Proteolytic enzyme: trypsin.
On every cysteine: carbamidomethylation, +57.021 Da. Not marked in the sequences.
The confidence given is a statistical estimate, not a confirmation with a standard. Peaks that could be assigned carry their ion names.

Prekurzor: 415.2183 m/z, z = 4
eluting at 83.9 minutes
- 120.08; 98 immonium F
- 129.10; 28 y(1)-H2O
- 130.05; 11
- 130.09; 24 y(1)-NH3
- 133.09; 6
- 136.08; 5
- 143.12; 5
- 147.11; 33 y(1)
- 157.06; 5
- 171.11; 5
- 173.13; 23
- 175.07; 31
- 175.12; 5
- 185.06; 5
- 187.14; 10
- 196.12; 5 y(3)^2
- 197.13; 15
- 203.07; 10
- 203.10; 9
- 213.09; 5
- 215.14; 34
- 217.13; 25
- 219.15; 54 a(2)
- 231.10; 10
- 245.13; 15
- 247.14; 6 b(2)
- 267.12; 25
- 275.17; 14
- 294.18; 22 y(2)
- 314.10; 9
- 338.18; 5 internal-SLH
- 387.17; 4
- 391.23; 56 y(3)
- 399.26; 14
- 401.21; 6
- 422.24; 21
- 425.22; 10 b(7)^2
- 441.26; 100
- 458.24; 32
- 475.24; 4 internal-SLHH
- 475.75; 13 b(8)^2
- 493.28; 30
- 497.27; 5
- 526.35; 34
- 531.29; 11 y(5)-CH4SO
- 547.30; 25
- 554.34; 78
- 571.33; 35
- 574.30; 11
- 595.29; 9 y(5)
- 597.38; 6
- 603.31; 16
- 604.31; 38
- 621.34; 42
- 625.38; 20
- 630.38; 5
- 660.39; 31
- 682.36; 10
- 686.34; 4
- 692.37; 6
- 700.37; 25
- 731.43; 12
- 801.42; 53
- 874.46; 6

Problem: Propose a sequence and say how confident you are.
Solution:
1. FVSLHHQTLGM(+15.99)PFK: confident
Probably co-isolated: RVANLAQAFGAK, charge 3, m/z 415.91; its peaks: y(3) 275.17, y(4) 422.24, b(4) 441.26, y(5) 493.28, b(5) 554.34, y(6) 621.34, b(6) 625.38, y(7) 692.37